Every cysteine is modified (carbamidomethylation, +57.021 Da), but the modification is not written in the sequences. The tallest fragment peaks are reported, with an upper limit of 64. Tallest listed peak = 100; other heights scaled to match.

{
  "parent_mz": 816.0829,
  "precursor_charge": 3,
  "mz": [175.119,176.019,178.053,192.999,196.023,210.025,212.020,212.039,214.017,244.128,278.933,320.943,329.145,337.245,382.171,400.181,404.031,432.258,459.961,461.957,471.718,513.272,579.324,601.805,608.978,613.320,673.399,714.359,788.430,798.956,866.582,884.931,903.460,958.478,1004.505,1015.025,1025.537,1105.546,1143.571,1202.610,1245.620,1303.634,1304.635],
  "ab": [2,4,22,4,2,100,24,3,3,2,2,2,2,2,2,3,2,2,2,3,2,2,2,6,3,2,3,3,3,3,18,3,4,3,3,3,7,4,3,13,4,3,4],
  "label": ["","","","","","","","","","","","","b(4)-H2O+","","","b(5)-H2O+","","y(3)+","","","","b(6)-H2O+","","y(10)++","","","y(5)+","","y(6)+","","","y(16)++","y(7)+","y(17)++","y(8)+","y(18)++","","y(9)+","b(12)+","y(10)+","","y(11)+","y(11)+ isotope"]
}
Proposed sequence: ASSTALFTHAGVTPTTDDQIREK
Confidence: fairly confident
Competing matches: n/a
Theoretical neutral mass: 2445.2136 Da
Precursor mass error: +5.4 ppm
Share of listed intensity explained: 22%
Cleavages seen: 11 of 22
Residues whose order the peaks leave open: A1-A5, T8-V12, Q19-I20, R21-K23

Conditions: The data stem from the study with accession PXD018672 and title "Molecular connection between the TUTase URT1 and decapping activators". Sample origin: Arabidopsis thaliana. Protease used: trypsin.